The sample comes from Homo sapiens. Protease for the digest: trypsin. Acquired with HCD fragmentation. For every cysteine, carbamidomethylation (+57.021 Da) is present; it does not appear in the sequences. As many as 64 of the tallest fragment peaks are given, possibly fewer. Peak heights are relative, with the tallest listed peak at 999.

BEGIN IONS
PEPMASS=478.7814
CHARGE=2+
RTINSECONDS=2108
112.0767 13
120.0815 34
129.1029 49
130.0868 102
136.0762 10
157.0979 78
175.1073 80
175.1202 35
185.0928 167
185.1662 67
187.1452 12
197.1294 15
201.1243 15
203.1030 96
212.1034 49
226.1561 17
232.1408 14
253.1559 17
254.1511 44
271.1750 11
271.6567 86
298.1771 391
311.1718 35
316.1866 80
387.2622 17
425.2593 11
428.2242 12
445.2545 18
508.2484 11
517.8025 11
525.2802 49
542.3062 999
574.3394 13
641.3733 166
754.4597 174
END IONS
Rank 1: TTLVPNVGR, probability 99%
Modified residues: none; Formula: C41H73N13O13; Calculated monoisotopic mass: 955.5451 Da; Error: +3.3 ppm; Intensity explained: 86%; Protein's organism: Homo sapiens; Order not fixed by the main ion series: N6-V7
Peak assignments:
int(VG-CO): 129.1029
int(VG): 157.0979
a2+: 175.1073
y1+: 175.1202
b2-H2O+: 185.0928
int(VP): 197.1294
b2+: 203.1030
int(PN): 212.1034
y2+: 232.1408
y5++: 271.6567
b3-H2O+: 298.1771
int(VPN): 311.1718
b3+: 316.1866
y4-NH3+: 428.2242
y4+: 445.2545
y5-NH3+: 525.2802
y5+: 542.3062
y6+: 641.3733
y7+: 754.4597